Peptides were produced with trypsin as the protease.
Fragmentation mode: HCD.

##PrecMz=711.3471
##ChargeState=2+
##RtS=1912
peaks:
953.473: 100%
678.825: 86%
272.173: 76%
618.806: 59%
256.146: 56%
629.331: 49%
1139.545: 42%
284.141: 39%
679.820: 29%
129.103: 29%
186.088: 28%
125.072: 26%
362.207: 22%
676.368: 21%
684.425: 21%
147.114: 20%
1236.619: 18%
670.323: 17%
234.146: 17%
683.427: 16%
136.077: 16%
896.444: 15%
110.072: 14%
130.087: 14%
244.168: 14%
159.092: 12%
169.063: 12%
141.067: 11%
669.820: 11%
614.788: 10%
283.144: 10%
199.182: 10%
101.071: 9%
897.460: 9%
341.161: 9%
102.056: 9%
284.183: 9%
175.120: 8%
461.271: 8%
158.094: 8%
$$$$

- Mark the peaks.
  y9 at 953.473; y11++ at 618.806; PW-CO internal at 256.146; y10 at 1139.545; PW internal at 284.141; y1-H2O at 129.103; b2 at 186.088; y3 at 362.207; y6 at 676.368; y1 at 147.114; y11 at 1236.619; y2 at 234.146; imm. Y at 136.077; y8 at 896.444; y1-NH3 at 130.087; imm. W at 159.092; b2-NH3 at 169.063; b3 at 283.144; imm. Q at 101.071; PWG internal at 341.161; y4 at 461.271; a2 at 158.094

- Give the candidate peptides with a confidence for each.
  ANPWGGYSQVQSK - 0.99

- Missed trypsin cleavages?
  Zero.

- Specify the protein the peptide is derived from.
  Cytochrome c oxidase subunit 5A, mitochondrial (COX5A, P00424), residues 141 to 153; the same sequence is also encoded elsewhere (other genes: 1).

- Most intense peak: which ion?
  It is y9 at m/z 953.473: the last 9 residues (GGYSQVQSK), charge 1+.

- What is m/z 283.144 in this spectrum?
  The annotation at m/z 283.144 is b3, which stands for the first 3 residues (ANP), charge 1+.